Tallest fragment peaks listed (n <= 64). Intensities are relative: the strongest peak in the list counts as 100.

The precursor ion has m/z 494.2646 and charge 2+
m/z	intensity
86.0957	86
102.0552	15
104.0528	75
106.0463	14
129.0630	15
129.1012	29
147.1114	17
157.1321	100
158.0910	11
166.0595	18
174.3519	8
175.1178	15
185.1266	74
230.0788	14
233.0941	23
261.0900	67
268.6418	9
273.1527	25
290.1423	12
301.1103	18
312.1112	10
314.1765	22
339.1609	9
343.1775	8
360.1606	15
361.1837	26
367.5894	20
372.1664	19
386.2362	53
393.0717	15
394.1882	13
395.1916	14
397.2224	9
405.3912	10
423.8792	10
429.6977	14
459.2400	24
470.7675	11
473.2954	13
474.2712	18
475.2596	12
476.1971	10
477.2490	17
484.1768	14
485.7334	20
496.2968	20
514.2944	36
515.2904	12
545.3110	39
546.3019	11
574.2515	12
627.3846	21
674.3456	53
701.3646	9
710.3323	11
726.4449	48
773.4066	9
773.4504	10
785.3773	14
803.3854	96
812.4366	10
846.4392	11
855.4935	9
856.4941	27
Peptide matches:
- AIEEALADR [0.90]
Mods: none; Theoretical neutral mass: 986.5033 Da; Matched intensity: 41%; Cleavages seen: 7 of 8; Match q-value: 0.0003; Source protein: Uncharacterized protein (L484_009331, W9R374); Position in protein: 405-413
Peak labels: [(175.1178, "y1 +R"), (290.1423, "y2 +D"), (361.1837, "y3 +A"), (474.2712, "y4 +L"), (545.3110, "y5 +A"), (273.1527, "y5++"), (674.3456, "y6 +E"), (803.3854, "y7 +E"), (185.1266, "b2 +AI"), (314.1765, "b3 +E"), (158.0910, "y1-NH3"), (343.1775, "y3-H2O"), (785.3773, "y7-H2O"), (157.1321, "a2"), (86.0957, "Imm-L/I"), (102.0552, "Imm-E")]

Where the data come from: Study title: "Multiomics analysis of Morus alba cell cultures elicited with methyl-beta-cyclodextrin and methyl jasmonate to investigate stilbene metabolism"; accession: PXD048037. The biological material was derived from Morus alba. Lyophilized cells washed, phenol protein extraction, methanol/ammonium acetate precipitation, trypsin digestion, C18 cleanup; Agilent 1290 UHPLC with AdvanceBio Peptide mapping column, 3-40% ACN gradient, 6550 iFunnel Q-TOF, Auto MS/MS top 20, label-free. Conditions of this sample: material: suspension culture cells; extract: total protein, phenol extraction, tryptic digest. Protease: trypsin. The fragmentation method was CID, and the measurements were made on 6550 iFunnel Q-TOF LC/MS.